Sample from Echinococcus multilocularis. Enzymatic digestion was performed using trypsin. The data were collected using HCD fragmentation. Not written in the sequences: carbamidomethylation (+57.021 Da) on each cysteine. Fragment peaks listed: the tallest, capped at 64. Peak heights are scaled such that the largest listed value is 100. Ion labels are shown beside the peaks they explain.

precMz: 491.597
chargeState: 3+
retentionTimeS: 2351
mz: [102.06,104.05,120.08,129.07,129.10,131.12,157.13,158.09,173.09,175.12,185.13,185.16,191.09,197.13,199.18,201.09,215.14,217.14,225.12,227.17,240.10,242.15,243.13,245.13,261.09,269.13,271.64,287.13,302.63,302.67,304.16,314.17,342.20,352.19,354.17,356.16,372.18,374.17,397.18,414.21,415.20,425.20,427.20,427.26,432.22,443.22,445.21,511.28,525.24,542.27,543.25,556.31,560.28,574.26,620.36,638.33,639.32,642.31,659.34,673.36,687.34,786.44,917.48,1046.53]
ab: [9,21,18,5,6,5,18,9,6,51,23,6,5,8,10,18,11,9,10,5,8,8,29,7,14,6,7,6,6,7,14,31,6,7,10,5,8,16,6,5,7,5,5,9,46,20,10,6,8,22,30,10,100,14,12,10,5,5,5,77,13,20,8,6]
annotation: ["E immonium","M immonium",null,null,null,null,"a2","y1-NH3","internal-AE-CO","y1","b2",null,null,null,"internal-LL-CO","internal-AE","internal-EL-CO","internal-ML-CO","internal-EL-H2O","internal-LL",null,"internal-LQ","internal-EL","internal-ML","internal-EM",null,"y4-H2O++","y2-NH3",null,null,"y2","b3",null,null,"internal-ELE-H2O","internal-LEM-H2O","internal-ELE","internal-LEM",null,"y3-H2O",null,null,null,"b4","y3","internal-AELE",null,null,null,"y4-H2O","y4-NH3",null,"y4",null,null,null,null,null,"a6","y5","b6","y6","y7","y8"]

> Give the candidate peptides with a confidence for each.
IAELEMLLQQER
Confidence: 99%

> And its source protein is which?
Antigen II/3 (elp, Q05768), residues 367 to 378 (shared; other genes: 3).

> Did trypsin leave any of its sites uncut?
None.

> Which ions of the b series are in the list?
b2, b3, b4 and b6.

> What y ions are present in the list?
y1, y2, y3, y4, y5, y6, y7 and y8.